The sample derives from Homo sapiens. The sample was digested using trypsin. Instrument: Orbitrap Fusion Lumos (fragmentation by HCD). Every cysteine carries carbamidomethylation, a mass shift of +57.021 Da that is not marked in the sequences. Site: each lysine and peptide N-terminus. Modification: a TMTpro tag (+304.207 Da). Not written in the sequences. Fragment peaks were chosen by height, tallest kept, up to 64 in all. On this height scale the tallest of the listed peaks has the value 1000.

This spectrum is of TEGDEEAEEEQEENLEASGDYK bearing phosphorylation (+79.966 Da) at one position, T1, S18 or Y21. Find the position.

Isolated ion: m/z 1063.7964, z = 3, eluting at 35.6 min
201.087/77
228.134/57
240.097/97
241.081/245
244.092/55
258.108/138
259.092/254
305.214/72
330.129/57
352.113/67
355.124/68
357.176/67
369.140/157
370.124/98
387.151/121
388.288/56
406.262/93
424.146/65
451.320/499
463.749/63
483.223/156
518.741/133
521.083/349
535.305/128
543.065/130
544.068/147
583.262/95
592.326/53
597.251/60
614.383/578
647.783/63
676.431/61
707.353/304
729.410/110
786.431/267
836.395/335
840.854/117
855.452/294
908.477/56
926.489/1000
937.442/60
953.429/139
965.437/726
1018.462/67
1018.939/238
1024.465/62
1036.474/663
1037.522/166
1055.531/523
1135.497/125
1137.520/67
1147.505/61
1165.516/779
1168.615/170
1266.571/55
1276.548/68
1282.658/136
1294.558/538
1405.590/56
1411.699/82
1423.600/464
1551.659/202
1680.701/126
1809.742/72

Judged by y2 at 614.383, y3 at 729.410 and y4 at 786.431, the fit is to S18 and not to Y21. For b6 at 965.437, b7 at 1036.474 and b8 at 1165.516, S18 gives a match and placement on T1 gives none. The modification is on S18: TEGDEEAEEEQEENLEAS[Phospho]GDYK.

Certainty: high
Annotation: 201.087: EA internal, 228.134: NL internal, 240.097: EQ-H2O internal, 241.081: EE-H2O internal, 244.092: EN internal, 258.108: EQ internal, 259.092: EE internal, 305.214: cleaved tag, 330.129: EEA internal, 357.176: ENL internal, 369.140: EEQ-H2O internal, 387.151: EEQ internal, 406.262: b1, 451.320: y1, 463.749: y6-H3PO4^2+, 535.305: b2, 592.326: b3, 614.383: y2, 707.353: b4, 729.410: y3, 786.431: y4, 836.395: b5, 855.452: y5-H3PO4, 926.489: y6-H3PO4, 937.442: a6, 953.429: y5, 965.437: b6, 1018.462: b7-H2O, 1024.465: y6, 1036.474: b7, 1055.531: y7-H3PO4, 1135.497: y7-H2O, 1137.520: a8, 1147.505: b8-H2O, 1165.516: b8, 1168.615: y8-H3PO4, 1266.571: a9, 1276.548: b9-H2O, 1282.658: y9-H3PO4, 1294.558: b9, 1405.590: b10-H2O, 1411.699: y10-H3PO4, 1423.600: b10, 1551.659: b11, 1680.701: b12, 1809.742: b13